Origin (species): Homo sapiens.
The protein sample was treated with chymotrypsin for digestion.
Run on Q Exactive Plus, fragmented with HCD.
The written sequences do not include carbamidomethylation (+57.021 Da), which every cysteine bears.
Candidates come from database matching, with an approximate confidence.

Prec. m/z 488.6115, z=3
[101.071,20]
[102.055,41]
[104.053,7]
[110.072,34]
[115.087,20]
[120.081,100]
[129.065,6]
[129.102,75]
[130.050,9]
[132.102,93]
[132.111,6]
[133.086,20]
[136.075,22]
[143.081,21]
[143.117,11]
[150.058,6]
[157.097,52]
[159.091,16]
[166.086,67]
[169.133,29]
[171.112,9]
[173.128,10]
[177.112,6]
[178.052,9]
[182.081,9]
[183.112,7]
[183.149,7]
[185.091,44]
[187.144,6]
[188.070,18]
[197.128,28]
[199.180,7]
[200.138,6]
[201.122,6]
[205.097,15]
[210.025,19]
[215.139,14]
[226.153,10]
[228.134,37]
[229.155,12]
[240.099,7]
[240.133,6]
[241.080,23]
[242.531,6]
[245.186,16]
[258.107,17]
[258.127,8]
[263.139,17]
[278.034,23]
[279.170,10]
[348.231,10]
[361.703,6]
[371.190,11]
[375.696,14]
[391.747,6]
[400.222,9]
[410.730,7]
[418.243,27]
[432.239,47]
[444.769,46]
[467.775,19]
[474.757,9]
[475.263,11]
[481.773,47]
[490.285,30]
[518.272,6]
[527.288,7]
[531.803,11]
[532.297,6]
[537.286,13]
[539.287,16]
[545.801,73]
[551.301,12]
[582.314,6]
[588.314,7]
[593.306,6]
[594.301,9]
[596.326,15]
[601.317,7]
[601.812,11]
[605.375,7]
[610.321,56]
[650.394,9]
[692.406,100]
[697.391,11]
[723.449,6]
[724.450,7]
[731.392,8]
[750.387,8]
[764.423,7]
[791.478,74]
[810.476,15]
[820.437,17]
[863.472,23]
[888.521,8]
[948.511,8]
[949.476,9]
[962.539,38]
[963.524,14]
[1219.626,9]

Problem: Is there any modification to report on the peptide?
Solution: Nope.

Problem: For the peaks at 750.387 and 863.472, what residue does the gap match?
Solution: The distance between the peaks is 113.085, which fits the residue mass of leucine or isoleucine (L/I), 113.084.

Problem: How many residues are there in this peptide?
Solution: Its length is 14 residues.

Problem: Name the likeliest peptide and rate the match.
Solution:
1) AAKEGHVGLVQELL - 0.99

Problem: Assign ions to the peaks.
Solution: 101.071: Imm-Q; 102.055: Imm-E; 110.072: Imm-H; 115.087: a2; 132.102: y1; 143.081: b2; 245.186: y2; 371.190: internal QEL; 375.696: b8^2; 400.222: b4; 432.239: b9^2; 481.773: b10^2; 537.286: b11-NH3^2; 545.801: b11^2; 594.301: b6; 601.317: b12-H2O^2; 601.812: b12-NH3^2; 610.321: b12^2; 750.387: b8; 863.472: b9; 962.539: b10; 1219.626: b12

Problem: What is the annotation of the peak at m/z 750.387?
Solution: The peak at m/z 750.387 is assigned to b8, which represents the first 8 residues (AAKEGHVG), charge 1+.

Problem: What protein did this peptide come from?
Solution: Ankyrin-2 (ANK2, Q01484), residues 71 to 84.

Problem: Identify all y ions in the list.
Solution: y1 and y2.

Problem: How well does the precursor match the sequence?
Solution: m/z (calc) = 488.6121; error = -1.2 ppm.